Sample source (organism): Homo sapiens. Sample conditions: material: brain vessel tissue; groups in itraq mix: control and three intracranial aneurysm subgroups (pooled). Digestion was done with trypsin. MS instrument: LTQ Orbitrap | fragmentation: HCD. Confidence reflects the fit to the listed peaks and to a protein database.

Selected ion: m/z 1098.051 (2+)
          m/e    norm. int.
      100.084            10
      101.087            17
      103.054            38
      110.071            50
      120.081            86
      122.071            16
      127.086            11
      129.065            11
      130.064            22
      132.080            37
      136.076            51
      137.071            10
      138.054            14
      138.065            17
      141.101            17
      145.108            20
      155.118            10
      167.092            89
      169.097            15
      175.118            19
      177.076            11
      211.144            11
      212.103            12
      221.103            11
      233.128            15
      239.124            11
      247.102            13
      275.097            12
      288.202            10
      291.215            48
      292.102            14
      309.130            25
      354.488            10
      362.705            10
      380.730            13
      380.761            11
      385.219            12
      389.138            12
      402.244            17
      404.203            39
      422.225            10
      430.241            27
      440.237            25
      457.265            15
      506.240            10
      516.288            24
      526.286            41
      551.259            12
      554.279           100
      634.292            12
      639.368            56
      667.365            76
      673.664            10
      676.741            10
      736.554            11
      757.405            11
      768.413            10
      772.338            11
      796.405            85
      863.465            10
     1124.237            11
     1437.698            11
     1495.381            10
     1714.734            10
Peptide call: (itraq4)-TH(cam)NLEPYFESFINNLR
P(correct): 0.75
Competing matches: none in contention
Identified fragments: 110.071 -> Imm-H | 120.081 -> Imm-F | 136.076 -> Imm-Y | 145.108 -> whole tag | 175.118 -> y1 | 288.202 -> y2 | 309.130 -> int. H(cam)N | 385.219 -> y3-17 | 402.244 -> y3 | 422.225 -> b2-18 | 440.237 -> b2 | 516.288 -> y4 | 526.286 -> a3 | 551.259 -> int. H(cam)NLE | 554.279 -> b3 | 639.368 -> a4 | 667.365 -> b4 | 768.413 -> a5 | 796.405 -> b5 | 863.465 -> y7